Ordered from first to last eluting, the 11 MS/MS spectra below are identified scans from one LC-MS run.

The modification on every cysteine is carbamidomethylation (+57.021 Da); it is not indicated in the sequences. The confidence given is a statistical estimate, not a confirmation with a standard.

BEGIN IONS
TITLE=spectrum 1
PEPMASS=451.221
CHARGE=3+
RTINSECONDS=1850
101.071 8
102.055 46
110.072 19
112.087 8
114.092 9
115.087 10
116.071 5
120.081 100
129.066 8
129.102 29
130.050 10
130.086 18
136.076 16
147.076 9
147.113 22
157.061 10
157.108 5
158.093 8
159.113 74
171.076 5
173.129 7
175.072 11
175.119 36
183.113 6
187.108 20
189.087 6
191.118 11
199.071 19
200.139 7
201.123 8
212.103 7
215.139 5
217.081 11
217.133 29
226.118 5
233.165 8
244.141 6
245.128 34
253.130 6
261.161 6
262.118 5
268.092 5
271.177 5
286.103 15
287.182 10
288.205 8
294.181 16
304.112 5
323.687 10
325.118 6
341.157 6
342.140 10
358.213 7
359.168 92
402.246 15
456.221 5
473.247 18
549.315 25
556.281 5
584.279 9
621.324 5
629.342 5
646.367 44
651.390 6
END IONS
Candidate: SVSSESEPFNLR
Probability: 0.99
Modified residues: none
Intensity explained: 43%
Cleavages seen: 6 of 11
Peak annotations: [(120.081, "F immonium"), (159.113, "a2"), (102.055, "E immonium"), (646.367, "y5"), (175.119, "y1"), (549.315, "y4"), (187.108, "b2"), (286.103, "SSE-H2O internal"), (402.246, "y3"), (323.687, "y5 2+"), (288.205, "y2"), (158.093, "y1-NH3"), (112.087, "R-NH3 immonium"), (157.108, "y1-H2O"), (629.342, "y5-NH3"), (304.112, "SSE internal"), (271.177, "y2-NH3")]

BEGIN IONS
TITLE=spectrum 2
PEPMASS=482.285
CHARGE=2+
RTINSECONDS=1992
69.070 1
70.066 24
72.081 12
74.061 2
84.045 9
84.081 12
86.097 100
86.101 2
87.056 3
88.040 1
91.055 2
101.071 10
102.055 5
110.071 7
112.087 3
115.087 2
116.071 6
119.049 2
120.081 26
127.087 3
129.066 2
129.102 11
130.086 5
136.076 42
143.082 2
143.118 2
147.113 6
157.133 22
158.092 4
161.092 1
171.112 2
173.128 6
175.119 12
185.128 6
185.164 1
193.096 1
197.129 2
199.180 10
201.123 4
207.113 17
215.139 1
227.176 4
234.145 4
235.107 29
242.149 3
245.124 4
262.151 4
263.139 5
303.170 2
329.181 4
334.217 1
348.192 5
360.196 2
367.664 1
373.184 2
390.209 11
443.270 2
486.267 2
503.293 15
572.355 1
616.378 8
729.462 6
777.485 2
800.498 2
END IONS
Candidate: YALILGASR
Probability: 0.99
Modified residues: none
Intensity explained: 65%
Cleavages seen: 7 of 8
Peak annotations: [(86.097, "L/I immonium"), (136.076, "Y immonium"), (235.107, "b2"), (157.133, "AL-CO internal"), (207.113, "a2"), (503.293, "y5"), (175.119, "y1"), (390.209, "y4"), (101.071, "GA-CO internal"), (199.180, "LI-CO internal"), (616.378, "y6"), (729.462, "y7"), (185.128, "AL internal"), (348.192, "b3"), (158.092, "y1-NH3"), (245.124, "y2-NH3"), (227.176, "LI internal"), (329.181, "LGAS internal"), (262.151, "y2"), (242.149, "LGA internal"), (112.087, "R-NH3 immonium"), (143.118, "LG-CO internal"), (800.498, "y8"), (373.184, "y4-NH3"), (129.066, "GA internal"), (486.267, "y5-NH3"), (171.112, "LG internal"), (443.270, "b4-H2O")]

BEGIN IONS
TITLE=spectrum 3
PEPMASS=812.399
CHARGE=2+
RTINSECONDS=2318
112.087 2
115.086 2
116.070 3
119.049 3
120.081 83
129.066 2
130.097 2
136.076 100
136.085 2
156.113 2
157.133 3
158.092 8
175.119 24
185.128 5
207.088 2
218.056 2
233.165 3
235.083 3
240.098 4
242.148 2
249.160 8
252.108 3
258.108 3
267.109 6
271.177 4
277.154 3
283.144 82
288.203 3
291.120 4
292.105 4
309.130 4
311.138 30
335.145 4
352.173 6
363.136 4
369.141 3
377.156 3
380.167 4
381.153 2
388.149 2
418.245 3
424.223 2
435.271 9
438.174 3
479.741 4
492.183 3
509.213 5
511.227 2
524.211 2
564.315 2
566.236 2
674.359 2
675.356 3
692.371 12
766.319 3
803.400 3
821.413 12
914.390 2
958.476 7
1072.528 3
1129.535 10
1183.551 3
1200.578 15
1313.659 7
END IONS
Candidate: FYLAGNHEQEFLR
Probability: 0.99
Modified residues: none
Intensity explained: 87%
Cleavages seen: 11 of 12
Peak annotations: [(136.076, "Y immonium"), (120.081, "F immonium"), (283.144, "a2"), (311.138, "b2"), (175.119, "y1"), (1200.578, "y10"), (692.371, "y5"), (821.413, "y6"), (1129.535, "y9"), (435.271, "y3"), (249.160, "YL-CO internal"), (158.092, "y1-NH3"), (958.476, "y7"), (1313.659, "y11"), (267.109, "HE internal"), (185.128, "LA internal"), (509.213, "NHEQ internal"), (240.098, "EQ-H2O internal"), (271.177, "y2-NH3"), (479.741, "y7 2+"), (309.130, "GNH internal"), (380.167, "AGNH internal"), (258.108, "EQ internal"), (438.174, "GNHE internal"), (1072.528, "y8"), (288.203, "y2"), (157.133, "LA-CO internal"), (1183.551, "y10-NH3"), (803.400, "p-H2O 2+"), (252.108, "NH internal"), (418.245, "y3-NH3"), (277.154, "YL internal"), (564.315, "y4"), (112.087, "R-NH3 immonium"), (524.211, "HEQE internal"), (129.066, "AG internal"), (242.148, "LAG internal"), (424.223, "b3"), (674.359, "y5-H2O"), (381.153, "NHE internal")]

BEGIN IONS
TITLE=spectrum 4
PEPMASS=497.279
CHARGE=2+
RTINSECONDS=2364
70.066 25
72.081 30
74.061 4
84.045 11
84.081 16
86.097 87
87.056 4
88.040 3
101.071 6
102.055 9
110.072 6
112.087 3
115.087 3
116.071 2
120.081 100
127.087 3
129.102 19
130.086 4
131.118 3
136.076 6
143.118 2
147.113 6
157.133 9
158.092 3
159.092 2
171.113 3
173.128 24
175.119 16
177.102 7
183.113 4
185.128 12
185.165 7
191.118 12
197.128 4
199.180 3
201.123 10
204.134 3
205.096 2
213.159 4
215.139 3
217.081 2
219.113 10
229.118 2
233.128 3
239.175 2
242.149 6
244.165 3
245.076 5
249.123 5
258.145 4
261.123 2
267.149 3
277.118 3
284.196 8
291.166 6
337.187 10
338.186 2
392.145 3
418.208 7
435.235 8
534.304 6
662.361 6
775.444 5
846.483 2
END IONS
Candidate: FALQVPYR
Probability: 0.99
Modified residues: none
Intensity explained: 64%
Cleavages seen: 7 of 7
Peak annotations: [(120.081, "F immonium"), (86.097, "L/I immonium"), (72.081, "V immonium"), (70.066, "P immonium"), (175.119, "y1"), (191.118, "a2"), (185.128, "AL internal"), (84.045, "Q-NH3 immonium"), (219.113, "b2"), (157.133, "AL-CO internal"), (435.235, "y3"), (418.208, "y3-NH3"), (136.076, "Y immonium"), (101.071, "Q immonium"), (534.304, "y4"), (662.361, "y5"), (242.149, "LQ internal"), (775.444, "y6"), (197.128, "VP internal"), (112.087, "R-NH3 immonium"), (158.092, "y1-NH3"), (233.128, "PY-CO internal"), (846.483, "y7"), (261.123, "PY internal"), (338.186, "y2")]

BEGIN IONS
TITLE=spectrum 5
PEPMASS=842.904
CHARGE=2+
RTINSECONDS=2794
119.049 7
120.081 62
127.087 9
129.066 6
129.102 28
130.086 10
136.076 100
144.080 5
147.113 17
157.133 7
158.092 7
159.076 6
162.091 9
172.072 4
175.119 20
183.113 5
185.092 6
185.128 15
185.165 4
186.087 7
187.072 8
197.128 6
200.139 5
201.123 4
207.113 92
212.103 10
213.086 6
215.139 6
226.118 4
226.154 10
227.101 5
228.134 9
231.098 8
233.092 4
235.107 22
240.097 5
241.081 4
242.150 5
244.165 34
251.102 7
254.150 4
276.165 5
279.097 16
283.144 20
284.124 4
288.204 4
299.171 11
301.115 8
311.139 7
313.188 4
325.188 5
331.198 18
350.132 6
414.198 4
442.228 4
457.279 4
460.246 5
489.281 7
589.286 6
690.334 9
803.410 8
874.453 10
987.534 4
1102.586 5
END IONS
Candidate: SFYDANLALTEESPK
Probability: 0.99
Modified residues: none
Intensity explained: 80%
Cleavages seen: 10 of 14
Peak annotations: [(136.076, "Y immonium"), (207.113, "a2"), (120.081, "F immonium"), (244.165, "y2"), (129.102, "y1-H2O"), (235.107, "b2"), (283.144, "FY-CO internal"), (331.198, "y3"), (147.113, "y1"), (279.097, "YD internal"), (185.128, "LA internal"), (299.171, "ANL internal"), (130.086, "y1-NH3"), (874.453, "y8"), (226.154, "y2-H2O"), (228.134, "NL internal"), (690.334, "y6"), (301.115, "DAN internal"), (231.098, "TE internal"), (803.410, "y7"), (187.072, "DA internal"), (311.139, "FY internal"), (157.133, "LA-CO internal"), (158.092, "AN-CO internal"), (251.102, "YD-CO internal"), (186.087, "AN internal"), (159.076, "DA-CO internal"), (185.092, "SP internal"), (213.086, "TE-H2O internal"), (215.139, "LT internal"), (350.132, "YDA internal"), (197.128, "LT-H2O internal"), (589.286, "y5"), (200.139, "NL-CO internal"), (460.246, "y4"), (414.198, "DANL internal"), (442.228, "y4-H2O"), (313.188, "y3-H2O"), (987.534, "y9")]

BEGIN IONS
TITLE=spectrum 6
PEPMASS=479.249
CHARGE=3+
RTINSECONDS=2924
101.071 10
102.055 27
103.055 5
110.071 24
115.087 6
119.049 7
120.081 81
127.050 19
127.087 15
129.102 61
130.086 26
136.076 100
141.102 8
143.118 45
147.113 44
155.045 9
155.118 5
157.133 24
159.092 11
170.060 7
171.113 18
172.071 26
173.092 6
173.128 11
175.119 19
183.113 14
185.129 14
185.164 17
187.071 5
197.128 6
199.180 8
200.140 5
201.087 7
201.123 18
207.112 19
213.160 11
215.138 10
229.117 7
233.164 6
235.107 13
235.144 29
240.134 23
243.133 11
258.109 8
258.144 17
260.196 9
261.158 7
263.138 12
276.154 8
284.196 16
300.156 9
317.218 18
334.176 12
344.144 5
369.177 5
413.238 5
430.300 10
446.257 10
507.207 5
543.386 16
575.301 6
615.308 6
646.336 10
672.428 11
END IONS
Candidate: AVYVEDIAEGLEK
Probability: 0.99
Modified residues: none
Intensity explained: 40%
Cleavages seen: 7 of 12
Peak annotations: [(136.076, "Y immonium"), (129.102, "y1-H2O"), (143.118, "a2"), (147.113, "y1"), (102.055, "E immonium"), (130.086, "y1-NH3"), (171.113, "b2"), (258.144, "y2-H2O"), (334.176, "b3"), (646.336, "y6"), (446.257, "y4"), (300.156, "DIA internal"), (258.109, "AEG internal"), (276.154, "y2"), (575.301, "y5"), (507.207, "YVED internal"), (344.144, "VED internal")]

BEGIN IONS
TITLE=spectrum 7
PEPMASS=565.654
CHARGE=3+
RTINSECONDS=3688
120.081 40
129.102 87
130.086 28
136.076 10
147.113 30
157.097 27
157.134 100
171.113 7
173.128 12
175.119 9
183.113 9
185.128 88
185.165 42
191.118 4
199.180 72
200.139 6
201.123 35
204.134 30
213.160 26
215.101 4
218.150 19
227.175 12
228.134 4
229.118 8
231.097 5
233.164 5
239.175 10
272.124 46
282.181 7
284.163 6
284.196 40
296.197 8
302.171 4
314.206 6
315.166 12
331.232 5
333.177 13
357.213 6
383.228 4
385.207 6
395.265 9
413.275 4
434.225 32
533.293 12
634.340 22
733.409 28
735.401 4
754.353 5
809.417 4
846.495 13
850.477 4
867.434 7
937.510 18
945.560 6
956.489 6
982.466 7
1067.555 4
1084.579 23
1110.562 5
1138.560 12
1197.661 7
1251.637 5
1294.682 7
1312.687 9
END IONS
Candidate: IIGVDLFSSRFELAK
Probability: 0.99
Modified residues: none
Intensity explained: 44%
Cleavages seen: 10 of 14
Peak annotations: [(129.102, "y1-H2O"), (199.180, "a2"), (272.124, "GVD internal"), (120.081, "F immonium"), (284.196, "b3"), (201.123, "y2-NH3"), (147.113, "y1"), (130.086, "y1-NH3"), (1084.579, "y9"), (218.150, "y2"), (937.510, "y8"), (227.175, "b2"), (1312.687, "y11"), (1197.661, "y10"), (1294.682, "y11-H2O"), (200.139, "y2-H2O"), (385.207, "IGVD internal"), (314.206, "y3-NH3"), (331.232, "y3"), (1067.555, "y9-NH3"), (850.477, "y7")]
Likely interfering peptide: AIVIVTVTEGK/2 at m/z 565.35, with b2 185.128, y2 204.134, y3 333.177, y4 434.225, y5 533.293, y6 634.340, y7 733.409, y8 846.495, y9 945.560

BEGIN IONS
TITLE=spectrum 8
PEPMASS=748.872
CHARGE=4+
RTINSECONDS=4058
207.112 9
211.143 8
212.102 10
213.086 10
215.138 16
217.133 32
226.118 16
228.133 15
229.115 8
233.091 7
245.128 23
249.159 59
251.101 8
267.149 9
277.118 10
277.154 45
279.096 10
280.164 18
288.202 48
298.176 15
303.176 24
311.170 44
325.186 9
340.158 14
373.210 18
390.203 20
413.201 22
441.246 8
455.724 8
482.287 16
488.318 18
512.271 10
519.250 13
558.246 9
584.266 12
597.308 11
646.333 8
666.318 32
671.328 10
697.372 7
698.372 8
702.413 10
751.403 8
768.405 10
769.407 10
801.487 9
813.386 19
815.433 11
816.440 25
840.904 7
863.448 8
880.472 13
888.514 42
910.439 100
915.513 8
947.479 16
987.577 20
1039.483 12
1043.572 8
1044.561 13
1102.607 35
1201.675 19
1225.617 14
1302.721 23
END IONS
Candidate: LYIAAFHMPPSSGSAPVNLEPFFESAGR
Probability: 0.90
Modified residues: none
Intensity explained: 37%
Cleavages seen: 10 of 27
Peak annotations: [(910.439, "y8"), (249.159, "a2"), (277.154, "b2"), (311.170, "PVN internal"), (666.318, "y6"), (816.440, "b7"), (303.176, "y3"), (390.203, "y4"), (813.386, "y7"), (947.479, "b8"), (519.250, "y5"), (1039.483, "y9"), (455.724, "y8 2+")]

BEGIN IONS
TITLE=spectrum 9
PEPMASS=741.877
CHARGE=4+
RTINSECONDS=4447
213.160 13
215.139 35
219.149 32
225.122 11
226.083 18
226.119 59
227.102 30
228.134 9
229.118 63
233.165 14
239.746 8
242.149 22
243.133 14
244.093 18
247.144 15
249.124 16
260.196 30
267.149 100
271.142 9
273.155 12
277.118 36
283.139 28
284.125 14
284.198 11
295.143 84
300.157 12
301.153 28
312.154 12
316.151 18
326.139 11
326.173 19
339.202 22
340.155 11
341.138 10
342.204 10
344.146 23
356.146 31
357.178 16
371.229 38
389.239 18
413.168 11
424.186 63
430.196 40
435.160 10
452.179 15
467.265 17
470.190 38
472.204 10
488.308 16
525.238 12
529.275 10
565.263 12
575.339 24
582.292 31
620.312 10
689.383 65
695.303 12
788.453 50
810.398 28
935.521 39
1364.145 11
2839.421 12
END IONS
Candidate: FFEITPEENPQLQDLDIFVNSVEIK
Probability: 0.90
Modified residues: none
Intensity explained: 50%
Cleavages seen: 9 of 24
Peak annotations: [(267.149, "a2"), (295.143, "b2"), (689.383, "y6"), (424.186, "b3"), (788.453, "y7"), (430.196, "NSVE internal"), (935.521, "y8"), (470.190, "PEEN internal"), (371.229, "y3-H2O"), (356.146, "PEE internal"), (260.196, "y2"), (575.339, "y5"), (344.146, "DLD internal"), (339.202, "PQL internal"), (389.239, "y3"), (316.151, "SVE internal"), (488.308, "y4"), (357.178, "LQD internal"), (695.303, "PEENPQ internal"), (620.312, "b5-H2O"), (342.204, "LDI internal"), (472.204, "QDLD internal")]

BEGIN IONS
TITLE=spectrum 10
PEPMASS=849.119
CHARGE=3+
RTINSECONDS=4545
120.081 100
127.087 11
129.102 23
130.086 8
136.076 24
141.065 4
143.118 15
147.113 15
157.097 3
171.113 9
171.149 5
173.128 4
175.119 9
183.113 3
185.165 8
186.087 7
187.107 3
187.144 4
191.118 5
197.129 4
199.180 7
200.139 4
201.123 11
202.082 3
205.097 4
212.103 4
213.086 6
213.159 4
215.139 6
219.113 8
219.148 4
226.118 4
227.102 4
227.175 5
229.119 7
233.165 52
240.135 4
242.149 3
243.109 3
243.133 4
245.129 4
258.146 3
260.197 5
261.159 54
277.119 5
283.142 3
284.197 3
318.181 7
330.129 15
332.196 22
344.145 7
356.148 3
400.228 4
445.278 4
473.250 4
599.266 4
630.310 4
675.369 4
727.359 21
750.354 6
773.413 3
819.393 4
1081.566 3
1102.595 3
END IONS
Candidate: LFAVVDDIFGLFQGHIDNVANLK
Probability: 0.90
Modified residues: none
Intensity explained: 63%
Cleavages seen: 6 of 22
Peak annotations: [(120.081, "F immonium"), (261.159, "b2"), (233.165, "a2"), (129.102, "y1-H2O"), (332.196, "b3"), (330.129, "VDD internal"), (143.118, "AV-CO internal"), (147.113, "y1"), (201.123, "DI-CO internal"), (171.113, "AV internal"), (219.113, "FA internal"), (130.086, "y1-NH3"), (229.119, "DI internal"), (318.181, "FAV internal"), (344.145, "DDI internal"), (186.087, "QG internal"), (260.197, "y2"), (191.118, "FA-CO internal"), (445.278, "y4"), (205.097, "FG internal"), (773.413, "y7")]

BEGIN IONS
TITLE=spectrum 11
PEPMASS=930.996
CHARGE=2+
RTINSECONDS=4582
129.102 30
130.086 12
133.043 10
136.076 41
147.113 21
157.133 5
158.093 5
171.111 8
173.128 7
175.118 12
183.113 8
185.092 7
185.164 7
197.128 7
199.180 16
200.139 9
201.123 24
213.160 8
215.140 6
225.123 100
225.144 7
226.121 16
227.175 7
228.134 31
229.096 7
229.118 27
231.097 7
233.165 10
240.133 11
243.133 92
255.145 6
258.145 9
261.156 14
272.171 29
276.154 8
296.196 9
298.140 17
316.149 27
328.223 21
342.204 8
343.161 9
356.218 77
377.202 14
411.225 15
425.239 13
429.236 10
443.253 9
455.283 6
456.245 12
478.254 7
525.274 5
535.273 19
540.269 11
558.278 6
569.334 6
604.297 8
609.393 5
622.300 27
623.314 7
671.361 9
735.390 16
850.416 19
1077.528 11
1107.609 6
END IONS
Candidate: [Acetyl]-SLLSDLINLDLSGTTEK
Probability: 0.99
Modified residues: acetylation on the N-terminus
Intensity explained: 74%
Cleavages seen: 14 of 16
Peak annotations: [(225.123, "b2-H2O"), (243.133, "b2"), (356.218, "b3"), (228.134, "IN internal"), (129.102, "y1-H2O"), (316.149, "LSD internal"), (622.300, "y6"), (229.118, "DL internal"), (201.123, "LS internal"), (147.113, "y1"), (328.223, "a3"), (850.416, "y8"), (535.273, "y5"), (298.140, "LSD-H2O internal"), (735.390, "y7"), (199.180, "LL-CO internal"), (377.202, "y3"), (425.239, "b4-H2O"), (130.086, "y1-NH3"), (456.245, "DLIN internal"), (1077.528, "y10"), (540.269, "b5-H2O"), (429.236, "LLSD internal"), (258.145, "y2-H2O"), (200.139, "IN-CO internal"), (671.361, "b6"), (443.253, "b4"), (343.161, "NLD internal"), (342.204, "DLI internal"), (276.154, "y2"), (604.297, "y6-H2O"), (183.113, "LS-H2O internal"), (227.175, "LL internal"), (173.128, "LS-CO internal"), (231.097, "TE internal"), (478.254, "y4"), (558.278, "b5"), (215.140, "a2")]

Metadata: Protein digestion was performed with trypsin. Fragment ions were generated by HCD.